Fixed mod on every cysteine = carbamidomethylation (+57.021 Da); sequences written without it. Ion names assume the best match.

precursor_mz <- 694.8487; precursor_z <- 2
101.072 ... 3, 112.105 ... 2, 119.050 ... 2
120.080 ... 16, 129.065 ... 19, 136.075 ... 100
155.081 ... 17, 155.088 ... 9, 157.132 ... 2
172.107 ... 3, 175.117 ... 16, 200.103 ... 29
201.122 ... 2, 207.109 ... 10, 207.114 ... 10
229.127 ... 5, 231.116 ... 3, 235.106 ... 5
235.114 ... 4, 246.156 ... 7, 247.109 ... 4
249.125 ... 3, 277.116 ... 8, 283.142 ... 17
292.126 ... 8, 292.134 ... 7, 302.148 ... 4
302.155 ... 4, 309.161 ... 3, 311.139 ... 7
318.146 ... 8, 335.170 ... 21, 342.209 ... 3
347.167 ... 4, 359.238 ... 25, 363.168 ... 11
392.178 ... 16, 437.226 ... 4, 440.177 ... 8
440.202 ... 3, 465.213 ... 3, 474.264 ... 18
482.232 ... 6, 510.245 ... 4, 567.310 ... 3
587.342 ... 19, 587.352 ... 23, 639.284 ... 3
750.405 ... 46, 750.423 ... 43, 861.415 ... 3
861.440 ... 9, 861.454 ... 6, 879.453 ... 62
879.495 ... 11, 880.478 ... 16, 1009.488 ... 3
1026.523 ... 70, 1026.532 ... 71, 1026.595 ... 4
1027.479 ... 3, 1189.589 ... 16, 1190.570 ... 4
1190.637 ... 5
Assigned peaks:
- 175.117: y1
- 246.156: y2
- 359.238: y3
- 474.264: y4
- 587.352: y5
- 750.423: y6
- 879.453: y7
- 1026.523: y8
- 1189.589: y9
- 129.065: b2
- 200.103: b3
- 363.168: b4
- 510.245: b5
- 639.284: b6
- 229.127: y2-NH3
- 342.209: y3-NH3
- 861.440: y7-H2O
- 1009.488: y8-NH3
- 101.072: a2
- 172.107: a3
- 335.170: a4
- 207.114: internal AY-CO
- 235.106: internal AY
- 249.125: internal FE-CO
- 277.116: internal FE
- 283.142: internal YF-CO
- 292.126: internal GAY
- 311.139: internal YF
- 392.178: internal YLD
- 440.177: internal YFE
- 120.080: imm. F
- 136.075: imm. Y
Best candidate: AGAYFEYLDIAR
Estimated confidence: very high
Intensity explained: 67%
Cleavages seen: 10 of 11
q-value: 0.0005
Precursor neutral mass: 1387.683 Da
Residues the ladder does not order: A1-G2

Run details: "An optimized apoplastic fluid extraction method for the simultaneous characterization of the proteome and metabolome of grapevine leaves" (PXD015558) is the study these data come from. Organism of origin: Vitis vinifera. Experimental condition: material: leaf apoplastic fluid; extract: apoplastic proteins, methanol/ammonium acetate precipitated, in-gel trypsin digest. Digestion of the proteins employed trypsin. Instrument = TripleTOF 6600.